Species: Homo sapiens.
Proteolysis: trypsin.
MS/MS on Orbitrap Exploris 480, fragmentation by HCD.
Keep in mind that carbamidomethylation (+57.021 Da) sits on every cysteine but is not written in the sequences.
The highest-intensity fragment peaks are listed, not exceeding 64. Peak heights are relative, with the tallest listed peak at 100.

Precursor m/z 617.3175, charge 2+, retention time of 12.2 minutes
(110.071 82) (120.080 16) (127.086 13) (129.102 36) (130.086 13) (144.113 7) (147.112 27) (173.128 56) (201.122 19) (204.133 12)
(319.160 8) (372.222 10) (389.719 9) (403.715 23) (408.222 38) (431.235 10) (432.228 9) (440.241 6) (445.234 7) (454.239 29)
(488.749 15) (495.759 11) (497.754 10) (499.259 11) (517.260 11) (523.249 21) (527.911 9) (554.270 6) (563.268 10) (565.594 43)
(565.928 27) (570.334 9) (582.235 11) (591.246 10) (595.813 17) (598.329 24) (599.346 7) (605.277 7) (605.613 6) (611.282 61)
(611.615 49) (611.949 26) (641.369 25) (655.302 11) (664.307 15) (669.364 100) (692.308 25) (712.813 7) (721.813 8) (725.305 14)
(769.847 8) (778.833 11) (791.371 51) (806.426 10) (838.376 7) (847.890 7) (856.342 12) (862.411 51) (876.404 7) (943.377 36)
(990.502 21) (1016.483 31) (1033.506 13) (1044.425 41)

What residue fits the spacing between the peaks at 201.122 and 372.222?
The gap is 171.100, which matches lysine (K) with carbamylation, residue mass 171.101.

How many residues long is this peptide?
It has 11 residues.

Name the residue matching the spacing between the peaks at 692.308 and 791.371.
The separation is 99.063, consistent with valine (V) at residue mass 99.068.

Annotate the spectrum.
147.112 is y1 +K | 563.268 is y5 | 692.308 is y6 +E | 791.371 is y7 +V | 862.411 is y8 +A | 1033.506 is y9 +K(carb) | 517.260 is y9(2+) | 201.122 is b2 +TV | 372.222 is b3 +K(carb) | 129.102 is y1-18 | 130.086 is y1-17 | 1016.483 is y9-17 | 173.128 is a2

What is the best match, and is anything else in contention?
TVK(carb)AVEDEATK
Estimated confidence: 90%

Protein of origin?
Talin-1 (TLN1, Q9Y490), residues 2131 to 2141.

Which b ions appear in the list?
b2 and b3.

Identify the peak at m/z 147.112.
At m/z 147.112 the ion is y1, which denotes the last residue (K), charge 1+.